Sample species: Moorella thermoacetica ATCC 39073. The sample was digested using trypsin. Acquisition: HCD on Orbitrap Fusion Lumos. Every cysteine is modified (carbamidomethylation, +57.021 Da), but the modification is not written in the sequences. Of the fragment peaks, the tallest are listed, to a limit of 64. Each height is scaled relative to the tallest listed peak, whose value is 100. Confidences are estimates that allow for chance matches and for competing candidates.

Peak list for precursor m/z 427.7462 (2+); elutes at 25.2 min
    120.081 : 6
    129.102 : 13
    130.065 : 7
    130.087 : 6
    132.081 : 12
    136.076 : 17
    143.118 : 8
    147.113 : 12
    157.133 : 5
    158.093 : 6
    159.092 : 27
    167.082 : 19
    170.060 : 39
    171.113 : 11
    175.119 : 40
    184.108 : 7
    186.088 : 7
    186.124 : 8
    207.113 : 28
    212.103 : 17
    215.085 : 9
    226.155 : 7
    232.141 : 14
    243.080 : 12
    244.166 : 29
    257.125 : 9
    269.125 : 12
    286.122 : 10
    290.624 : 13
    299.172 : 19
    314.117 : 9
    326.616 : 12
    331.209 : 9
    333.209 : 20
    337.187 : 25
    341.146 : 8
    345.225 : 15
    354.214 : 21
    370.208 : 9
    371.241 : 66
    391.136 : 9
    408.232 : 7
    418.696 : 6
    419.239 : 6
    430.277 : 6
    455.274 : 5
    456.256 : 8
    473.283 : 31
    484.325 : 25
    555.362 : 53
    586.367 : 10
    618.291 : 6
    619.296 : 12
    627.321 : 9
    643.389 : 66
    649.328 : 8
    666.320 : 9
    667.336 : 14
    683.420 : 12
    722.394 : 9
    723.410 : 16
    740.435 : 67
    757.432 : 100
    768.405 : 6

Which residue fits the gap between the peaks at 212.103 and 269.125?
Difference 57.022, in line with glycine (G) (residue mass 57.021).

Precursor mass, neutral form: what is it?
853.478 Da, the result of (m/z minus 1.00728) times 2.

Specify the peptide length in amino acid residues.
8 amino acid residues.

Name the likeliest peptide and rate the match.
PNGLQIGR (prob. 99%)

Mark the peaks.
y1-NH3 = 158.093; y1 = 175.119; a2 = 184.108; b2 = 212.103; y2 = 232.141; b3 = 269.125; internal GLQ = 299.172; y3 = 345.225; y4-H2O = 455.274; y4-NH3 = 456.256; y4 = 473.283; y5 = 586.367; y6 = 643.389; y7 = 757.432

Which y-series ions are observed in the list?
y1, y2, y3, y4, y5, y6 and y7.

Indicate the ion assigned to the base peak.
m/z 757.432 represents y7, namely the last 7 residues (NGLQIGR), charge 1+.

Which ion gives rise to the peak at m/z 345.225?
m/z 345.225 is identified as y3, representing the last 3 residues (IGR), charge 1+.

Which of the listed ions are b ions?
b2 and b3.